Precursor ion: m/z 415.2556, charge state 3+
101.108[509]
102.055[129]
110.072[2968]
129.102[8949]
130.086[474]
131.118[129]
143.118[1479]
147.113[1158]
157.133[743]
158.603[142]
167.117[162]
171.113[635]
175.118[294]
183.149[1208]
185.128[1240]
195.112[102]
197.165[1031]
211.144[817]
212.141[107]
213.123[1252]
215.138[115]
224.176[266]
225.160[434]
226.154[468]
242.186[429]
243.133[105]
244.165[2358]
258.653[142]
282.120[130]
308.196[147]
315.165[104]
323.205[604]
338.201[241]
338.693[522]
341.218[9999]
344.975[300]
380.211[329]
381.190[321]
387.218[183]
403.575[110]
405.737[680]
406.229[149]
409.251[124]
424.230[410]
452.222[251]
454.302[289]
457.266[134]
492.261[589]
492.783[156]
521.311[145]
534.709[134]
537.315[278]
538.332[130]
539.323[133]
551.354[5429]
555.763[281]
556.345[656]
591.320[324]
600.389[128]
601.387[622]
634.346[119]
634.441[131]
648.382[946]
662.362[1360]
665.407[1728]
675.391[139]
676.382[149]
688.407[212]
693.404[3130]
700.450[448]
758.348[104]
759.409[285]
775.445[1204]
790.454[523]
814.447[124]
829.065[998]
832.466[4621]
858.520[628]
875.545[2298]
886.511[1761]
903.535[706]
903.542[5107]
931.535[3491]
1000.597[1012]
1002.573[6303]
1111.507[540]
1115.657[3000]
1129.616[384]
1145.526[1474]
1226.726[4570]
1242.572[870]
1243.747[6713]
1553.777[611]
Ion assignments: 147.11 is y1, 244.17 is y2, 341.22 is y3, 171.11 is y3++, 454.30 is y4, 551.35 is y5, 688.41 is y6, 775.45 is y7, 832.47 is y8, 931.54 is y9, 1002.57 is y10, 1115.66 is y11, 242.19 is b2, 556.35 is b6, 693.40 is b7, 790.45 is b8, 903.54 is b9, 1000.60 is b10, 129.10 is y1-H2O, 130.09 is y1-NH3, 323.21 is y3-H2O, 457.27 is y9-H2O++, 492.78 is y10-H2O++, 224.18 is b2-H2O, 225.16 is b2-NH3, 226.15 is b5-H2O++, 538.33 is b6-H2O, 539.32 is b6-NH3, 675.39 is b7-H2O, 676.38 is b7-NH3, 338.20 is b7-H2O++, 338.69 is b7-NH3++, 387.22 is b8-NH3++, 886.51 is b9-NH3, 101.11 is a1, 665.41 is a7, 875.55 is a9, 409.25 is p-H2O+++, 1243.75 is p, 157.13 is internal LA-CO, 167.12 is internal PP-CO, 183.15 is internal PL-CO, 185.13 is internal LA, 195.11 is internal PP, 211.14 is internal PL, 282.12 is internal GSH, 308.20 is internal PLP, 315.17 is internal AVGS, 381.19 is internal VGSH, 110.07 is H immonium
Candidates: {"KLAVGSHPLPPK": "secure, 99%"}
Protein match: PDZ domain-containing protein 8 (PDZD8, Q8NEN9)
Position in protein: 544-555
Organism: Homo sapiens

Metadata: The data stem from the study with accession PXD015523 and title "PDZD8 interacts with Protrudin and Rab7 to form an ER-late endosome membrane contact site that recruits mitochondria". Sample organism: Homo sapiens. Sample conditions: strain: HCT116; material: cells; treatment: DSP crosslinking; extract: immunoprecipitation, on-bead tryptic digest. The protease here was trypsin. MS/MS acquired on Q Exactive Plus. Fragment m/z values are singly charged equivalents where a charge could be assigned, and as recorded otherwise.